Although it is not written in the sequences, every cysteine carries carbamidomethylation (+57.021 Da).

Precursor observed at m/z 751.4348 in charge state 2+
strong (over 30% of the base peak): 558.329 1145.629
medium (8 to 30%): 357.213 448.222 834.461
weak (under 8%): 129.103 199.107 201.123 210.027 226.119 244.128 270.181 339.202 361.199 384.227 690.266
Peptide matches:
1) DKLPTLYLPVNTK (90%)
Monoisotopic mass: 1500.8552 Da
Intensity explained: 35%
Bond coverage: 4 of 12
Organism: Clavibacter nebraskensis
Neutral mass: 1500.855 Da
Residues the ladder does not order: D1-K2, P4-L6, Y7-L8, P9-K13
Interpreted peaks:
mz,ion
129.10,y1-H2O+
226.12,b2-H2O+
244.13,b2+
339.20,b3-H2O+
357.21,b3+
558.33,y5+
834.46,y7+

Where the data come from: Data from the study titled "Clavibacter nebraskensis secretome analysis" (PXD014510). Organism of origin: Clavibacter nebraskensis NCPPB 2581. Cells removed by centrifugation and filtration; filtrate concentrated (10 kDa), TCA-acetone precipitation, reduction, alkylation, dialysis, trypsin digestion, C18 desalting; nanoLC (C18, 120 min gradient) Q Exactive. Sample details: material: bacterial secretome; strain: DOAB232 (weakly aggressive); medium: tomato xylem sap (non-host). Proteolytic enzyme: trypsin. Measurements were performed with Q Exactive as the instrument.